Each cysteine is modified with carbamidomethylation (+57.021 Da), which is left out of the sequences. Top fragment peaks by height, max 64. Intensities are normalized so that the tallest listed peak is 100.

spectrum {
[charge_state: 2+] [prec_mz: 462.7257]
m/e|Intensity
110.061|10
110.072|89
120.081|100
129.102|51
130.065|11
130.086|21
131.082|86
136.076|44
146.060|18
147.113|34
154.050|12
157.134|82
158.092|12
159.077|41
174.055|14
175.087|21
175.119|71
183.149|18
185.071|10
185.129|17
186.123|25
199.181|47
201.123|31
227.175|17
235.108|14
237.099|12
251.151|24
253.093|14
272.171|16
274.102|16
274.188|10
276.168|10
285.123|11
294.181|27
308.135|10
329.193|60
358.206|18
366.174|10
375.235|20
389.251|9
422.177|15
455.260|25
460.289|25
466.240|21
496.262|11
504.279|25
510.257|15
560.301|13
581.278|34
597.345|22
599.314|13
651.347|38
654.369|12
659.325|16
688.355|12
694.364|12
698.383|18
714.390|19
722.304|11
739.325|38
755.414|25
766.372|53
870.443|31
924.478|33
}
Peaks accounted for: y1 +R 175.119, y2 +V 274.188, y3 +T 375.235, y4 +E 504.279, y5 +F 651.347, y6 +D 766.372, b2 +SA 159.077, b3 +D 274.102, y1-NH3 158.092, y3-NH3 358.206, a2 131.082, immonium F 120.081
Likeliest peptide: SADFETVR [99%]
Chemical formula: C39H61N11O15 | Theoretical neutral mass: 923.4349 Da | Bonds covered: 6 of 7 | Order taken from the database: S1-A2

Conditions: Organisms in this study: Spodoptera frugiperda and Trichoplusia ni. Experimental condition: strain: Sf21; material: cells; extract: tryptic peptides, high pH reversed-phase prefractionated; method: MaxQuant Andromeda peak list, HCD FTMS. The digestion used trypsin. Fragment m/z values are singly charged equivalents where a charge could be assigned, and as recorded otherwise.